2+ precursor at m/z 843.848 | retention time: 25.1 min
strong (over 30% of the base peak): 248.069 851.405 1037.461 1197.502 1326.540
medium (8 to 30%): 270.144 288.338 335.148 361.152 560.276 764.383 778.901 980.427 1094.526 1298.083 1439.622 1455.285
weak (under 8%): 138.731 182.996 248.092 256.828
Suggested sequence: SC(cam)IEC(cam)GESSQTIC(cam)R - very high
Theoretical neutral mass: 1685.6807 Da
Bonds covered: 8 of 13
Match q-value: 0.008
Specificity: one end was not made by the enzyme
Peak labels: 1326.54 = y11, 1197.50 = y10, 248.07 = b2, 1037.46 = y9, 851.41 = y7, 764.38 = y6, 1439.62 = y12, 980.43 = y8, 335.15 = y2, 361.15 = b3

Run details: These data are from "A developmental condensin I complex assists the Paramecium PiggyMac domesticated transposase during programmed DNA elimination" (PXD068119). Sampled organism(s): Paramecium tetraurelia. Protein cleavage by trypsin. Spectrometer: timsTOF Pro 2.